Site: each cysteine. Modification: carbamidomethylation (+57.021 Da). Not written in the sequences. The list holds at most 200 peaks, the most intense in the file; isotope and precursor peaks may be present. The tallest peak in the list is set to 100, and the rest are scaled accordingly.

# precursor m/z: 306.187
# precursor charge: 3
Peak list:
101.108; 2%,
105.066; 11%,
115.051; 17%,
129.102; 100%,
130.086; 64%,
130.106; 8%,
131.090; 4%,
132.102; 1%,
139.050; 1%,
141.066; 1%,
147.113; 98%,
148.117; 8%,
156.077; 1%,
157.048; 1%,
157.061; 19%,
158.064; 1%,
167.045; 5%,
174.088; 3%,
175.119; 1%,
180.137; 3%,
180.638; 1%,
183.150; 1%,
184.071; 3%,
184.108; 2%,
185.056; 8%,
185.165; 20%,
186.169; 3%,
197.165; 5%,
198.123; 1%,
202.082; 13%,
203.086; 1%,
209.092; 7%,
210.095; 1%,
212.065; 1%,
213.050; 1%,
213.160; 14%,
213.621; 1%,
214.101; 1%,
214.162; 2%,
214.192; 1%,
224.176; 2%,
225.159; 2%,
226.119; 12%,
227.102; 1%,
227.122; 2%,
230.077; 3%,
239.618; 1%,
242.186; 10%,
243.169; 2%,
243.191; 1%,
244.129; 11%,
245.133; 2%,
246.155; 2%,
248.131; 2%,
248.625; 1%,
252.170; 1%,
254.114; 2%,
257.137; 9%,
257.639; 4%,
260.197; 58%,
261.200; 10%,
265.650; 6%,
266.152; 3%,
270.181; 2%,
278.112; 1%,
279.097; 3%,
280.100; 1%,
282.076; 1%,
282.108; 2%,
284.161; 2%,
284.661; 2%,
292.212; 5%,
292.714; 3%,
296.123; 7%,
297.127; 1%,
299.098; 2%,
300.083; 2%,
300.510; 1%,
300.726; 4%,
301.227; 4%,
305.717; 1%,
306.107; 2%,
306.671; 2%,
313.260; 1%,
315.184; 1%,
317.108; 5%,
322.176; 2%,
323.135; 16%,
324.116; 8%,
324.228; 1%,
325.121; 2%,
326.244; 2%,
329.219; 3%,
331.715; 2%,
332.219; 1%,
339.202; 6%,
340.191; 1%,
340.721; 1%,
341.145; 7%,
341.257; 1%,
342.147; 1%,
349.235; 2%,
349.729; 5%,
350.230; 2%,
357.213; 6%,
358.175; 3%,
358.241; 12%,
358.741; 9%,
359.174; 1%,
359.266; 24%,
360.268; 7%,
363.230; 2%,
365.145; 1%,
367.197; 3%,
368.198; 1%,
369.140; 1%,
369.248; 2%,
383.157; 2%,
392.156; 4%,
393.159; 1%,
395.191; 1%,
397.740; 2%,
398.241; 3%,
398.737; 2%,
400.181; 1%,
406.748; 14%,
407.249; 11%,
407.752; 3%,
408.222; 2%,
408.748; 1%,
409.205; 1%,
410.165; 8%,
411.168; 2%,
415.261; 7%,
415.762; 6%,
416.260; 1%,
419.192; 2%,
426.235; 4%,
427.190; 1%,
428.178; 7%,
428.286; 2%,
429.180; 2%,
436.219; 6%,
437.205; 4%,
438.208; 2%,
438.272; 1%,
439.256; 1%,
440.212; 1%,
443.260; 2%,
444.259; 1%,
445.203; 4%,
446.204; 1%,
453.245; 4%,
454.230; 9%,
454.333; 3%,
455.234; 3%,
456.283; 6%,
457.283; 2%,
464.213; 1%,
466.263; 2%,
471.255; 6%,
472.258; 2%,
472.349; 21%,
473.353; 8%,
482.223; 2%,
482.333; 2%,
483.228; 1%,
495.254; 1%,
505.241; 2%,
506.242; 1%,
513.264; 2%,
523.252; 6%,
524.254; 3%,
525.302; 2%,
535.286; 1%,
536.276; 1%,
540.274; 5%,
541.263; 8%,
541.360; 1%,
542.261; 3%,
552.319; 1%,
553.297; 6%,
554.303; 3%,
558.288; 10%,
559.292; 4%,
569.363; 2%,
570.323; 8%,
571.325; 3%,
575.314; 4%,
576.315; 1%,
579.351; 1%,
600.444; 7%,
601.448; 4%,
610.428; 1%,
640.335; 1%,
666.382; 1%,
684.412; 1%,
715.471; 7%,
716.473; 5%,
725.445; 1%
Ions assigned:
147.113 → y1 +K
260.197 → y2 +I
359.266 → y3 +V
180.137 → y3(2+)
472.349 → y4 +L
600.444 → y5 +K
300.726 → y5(2+)
715.471 → y6 +D
358.241 → y6(2+)
415.261 → y7(2+) +N
202.082 → b2 +SN
317.108 → b3 +D
445.203 → b4 +K
558.288 → b5 +L
129.102 → y1-H2O
130.086 → y1-NH3
242.186 → y2-H2O
243.169 → y2-NH3
341.257 → y3-H2O
292.212 → y5-NH3(2+)
349.235 → y6-H2O(2+)
349.729 → y6-NH3(2+)
406.748 → y7-NH3(2+)
184.071 → b2-H2O
185.056 → b2-NH3
299.098 → b3-H2O
300.083 → b3-NH3
427.190 → b4-H2O
428.178 → b4-NH3
214.101 → b4-H2O(2+)
540.274 → b5-H2O
541.263 → b5-NH3
640.335 → b6-NH3
174.088 → a2
300.510 → p-NH3(3+)
185.165 → internal LV-CO
213.160 → internal LV
230.077 → internal ND
244.129 → internal DK
326.244 → internal LVI
357.213 → internal DKL
358.175 → internal NDK
456.283 → internal DKLV
471.255 → internal NDKL
101.108 → K immonium
130.106 → y1-H2O M+1
131.090 → y1-NH3 M+1
148.117 → y1 M+1
180.638 → y3(2+) M+1
186.169 → internal LV-CO M+1
203.086 → b2 M+1
214.162 → internal LV M+1
243.191 → y2-H2O M+1
245.133 → internal DK M+1
261.200 → y2 M+1
292.714 → y5-NH3(2+) M+1
350.230 → y6-NH3(2+) M+1
358.741 → y6(2+) M+1
360.268 → y3 M+1
407.249 → y7-NH3(2+) M+1
407.752 → y7-NH3(2+) M+2
415.762 → y7(2+) M+1
416.260 → y7(2+) M+2
429.180 → b4-NH3 M+1
446.204 → b4 M+1
457.283 → internal DKLV M+1
472.258 → internal NDKL M+1
473.353 → y4 M+1
559.292 → b5 M+1
601.448 → y5 M+1
716.473 → y6 M+1
Top candidate: SNDKLVIK
ID confidence: very strong
Elemental formula: C40H73N11O13; Calculated monoisotopic mass: 915.5389 Da; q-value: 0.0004; Species: Burkholderia thailandensis; Residues the ladder does not order: none

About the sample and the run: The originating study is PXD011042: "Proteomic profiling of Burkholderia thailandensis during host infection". Organisms in this study: Homo sapiens and Burkholderia thailandensis. Recorded for this sample: extract: total lysate (input); fraction: gel band 10. Digestion protease: trypsin. Mass spectrometer used: Q Exactive.